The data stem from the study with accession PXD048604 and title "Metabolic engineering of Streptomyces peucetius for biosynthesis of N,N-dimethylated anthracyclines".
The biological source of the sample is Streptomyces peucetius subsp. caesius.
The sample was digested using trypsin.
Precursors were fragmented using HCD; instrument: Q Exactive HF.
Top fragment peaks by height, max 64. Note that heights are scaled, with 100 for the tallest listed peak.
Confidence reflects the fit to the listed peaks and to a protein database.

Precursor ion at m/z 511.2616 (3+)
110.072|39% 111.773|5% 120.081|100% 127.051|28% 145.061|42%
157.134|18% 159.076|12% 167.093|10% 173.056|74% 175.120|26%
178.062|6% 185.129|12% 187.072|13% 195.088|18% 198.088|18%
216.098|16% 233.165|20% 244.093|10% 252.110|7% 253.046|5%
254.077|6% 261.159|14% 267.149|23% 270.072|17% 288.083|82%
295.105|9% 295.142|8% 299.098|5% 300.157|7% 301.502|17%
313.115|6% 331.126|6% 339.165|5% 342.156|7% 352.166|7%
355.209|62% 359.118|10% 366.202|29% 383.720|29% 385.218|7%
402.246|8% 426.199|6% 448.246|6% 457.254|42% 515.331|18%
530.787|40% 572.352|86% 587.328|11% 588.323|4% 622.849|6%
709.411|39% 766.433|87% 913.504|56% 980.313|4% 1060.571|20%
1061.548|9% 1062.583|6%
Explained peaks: {"175.120": "y1", "402.246": "y3", "515.331": "y4", "572.352": "y5", "709.411": "y6", "355.209": "y6^2+", "766.433": "y7", "383.720": "y7^2+", "913.504": "y8", "457.254": "y8^2+", "1060.571": "y9", "530.787": "y9^2+", "587.328": "y10^2+", "622.849": "y11^2+", "173.056": "b2", "288.083": "b3", "359.118": "b4", "385.218": "y3-17", "270.072": "b3-18", "145.061": "a2", "331.126": "a4", "157.134": "int. AL-28", "159.076": "int. DA-28", "167.093": "int. GH-28", "185.129": "int. AL", "187.072": "int. DA", "195.088": "int. GH", "233.165": "int. LF-28", "244.093": "int. GDA", "252.110": "int. GHG", "261.159": "int. LF", "267.149": "int. FF-28", "295.142": "int. FF", "300.157": "int. DAL", "342.156": "int. FGH", "352.166": "int. FFG", "110.072": "immonium H", "120.081": "immonium F"}
Top candidate: DGDALFFGHGLNIR
Confidence in the match: very strong, 99%
Elemental formula: C69H102N20O20
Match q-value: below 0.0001
Protein: Ketol-acid reductoisomerase (NADP(+)) (ilvC, A0ABY6IF96)
Species: Streptomyces peucetius
Stretches of unproven order: D1-G2, N12-I13